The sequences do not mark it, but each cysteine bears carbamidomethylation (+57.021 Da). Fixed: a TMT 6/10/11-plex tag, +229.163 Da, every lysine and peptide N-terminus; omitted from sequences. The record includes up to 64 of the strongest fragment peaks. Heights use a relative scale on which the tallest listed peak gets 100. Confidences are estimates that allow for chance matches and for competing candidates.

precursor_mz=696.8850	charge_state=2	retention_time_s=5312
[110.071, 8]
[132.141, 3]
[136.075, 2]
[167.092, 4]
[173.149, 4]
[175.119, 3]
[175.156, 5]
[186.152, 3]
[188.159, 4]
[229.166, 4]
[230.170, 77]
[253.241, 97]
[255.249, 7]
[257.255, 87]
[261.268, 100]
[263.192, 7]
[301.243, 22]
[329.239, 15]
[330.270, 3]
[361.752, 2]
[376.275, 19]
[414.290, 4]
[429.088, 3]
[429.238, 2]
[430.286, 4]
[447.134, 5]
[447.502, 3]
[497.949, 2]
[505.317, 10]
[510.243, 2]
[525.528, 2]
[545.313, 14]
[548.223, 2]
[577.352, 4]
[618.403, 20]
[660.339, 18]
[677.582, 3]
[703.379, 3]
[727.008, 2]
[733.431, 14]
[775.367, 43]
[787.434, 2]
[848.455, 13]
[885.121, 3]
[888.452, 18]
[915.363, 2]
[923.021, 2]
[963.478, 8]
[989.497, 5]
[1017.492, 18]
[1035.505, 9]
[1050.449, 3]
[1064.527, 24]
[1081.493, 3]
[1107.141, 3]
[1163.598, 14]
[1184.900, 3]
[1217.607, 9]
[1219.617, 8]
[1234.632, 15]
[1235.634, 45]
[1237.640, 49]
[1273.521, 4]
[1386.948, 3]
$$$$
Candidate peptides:
  VTDDDIEK	99%
Calculated monoisotopic mass: 1391.7550 Da
Mass error: +0.3 ppm
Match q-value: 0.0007
Neutral mass: 1391.755 Da
Fragment assignments:
y1 376.28
y2 505.32
y3 618.40
y4 733.43
y5 848.46
y6 963.48
y7 1064.53
b1 329.24
b2 430.29
b3 545.31
b4 660.34
b5 775.37
b6 888.45
b7 1017.49
a1 301.24
a7 989.50
TDDD internal 447.13
tag ion 230.17

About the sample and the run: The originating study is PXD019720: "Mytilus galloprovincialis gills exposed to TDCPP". Source species: Mytilus galloprovincialis. Sample details: run type: fraction series; material: gills; mixed conditions: control, solvent control (acetone) and TDCPP 10 µg/L at 7 and 28 days; extract: high pH reversed-phase peptide fraction; fraction: fraction 1. Digestion enzyme: trypsin. Instrument = LTQ Orbitrap Elite.